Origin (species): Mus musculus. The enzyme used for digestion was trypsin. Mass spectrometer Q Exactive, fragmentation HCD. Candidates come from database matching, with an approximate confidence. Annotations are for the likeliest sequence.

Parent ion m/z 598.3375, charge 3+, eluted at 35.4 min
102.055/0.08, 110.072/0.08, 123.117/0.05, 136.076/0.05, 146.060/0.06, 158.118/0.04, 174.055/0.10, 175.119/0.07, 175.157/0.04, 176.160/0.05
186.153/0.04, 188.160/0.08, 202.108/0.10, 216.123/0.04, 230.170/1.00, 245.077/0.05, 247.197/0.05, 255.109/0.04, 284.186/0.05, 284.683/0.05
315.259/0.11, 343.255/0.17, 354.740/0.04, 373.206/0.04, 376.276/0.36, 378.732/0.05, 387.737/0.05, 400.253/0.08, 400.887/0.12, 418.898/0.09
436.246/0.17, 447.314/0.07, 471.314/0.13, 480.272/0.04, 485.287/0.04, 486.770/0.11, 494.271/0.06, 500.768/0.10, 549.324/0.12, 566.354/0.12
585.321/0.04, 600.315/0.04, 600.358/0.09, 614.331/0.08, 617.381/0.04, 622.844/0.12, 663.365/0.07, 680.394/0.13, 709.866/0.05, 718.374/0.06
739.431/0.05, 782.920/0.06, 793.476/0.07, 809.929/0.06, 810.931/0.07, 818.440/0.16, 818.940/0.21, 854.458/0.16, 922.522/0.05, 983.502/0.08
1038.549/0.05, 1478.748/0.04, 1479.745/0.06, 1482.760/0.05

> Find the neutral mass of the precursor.
1791.991 Da, which is the difference m/z − 1.00728 multiplied by 3.

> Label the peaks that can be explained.
102.055 = E immonium | 230.170 = tag ion | 315.259 = a1 | 343.255 = b1 | 376.276 = y1 | 378.732 = b4^2 | 436.246 = b5^2 | 471.314 = b2 | 500.768 = b6^2 | 549.324 = y2-NH3 | 566.354 = y2 | 600.358 = b3 | 614.331 = b8^2 | 663.365 = y3-NH3 | 680.394 = y3 | 739.431 = b4-NH3 | 793.476 = y4 | 854.458 = b5-NH3 | 922.522 = y5 | 983.502 = b6-NH3

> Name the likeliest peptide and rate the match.
(+229.16)-IQERDELNW(+3.99)K(+229.16) 90%

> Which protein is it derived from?
Alpha-2-macroglobulin receptor-associated protein (Lrpap1, P55302), residues 88 to 97.

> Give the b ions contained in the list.
b1, b2, b3, b4, b5, b6 and b8.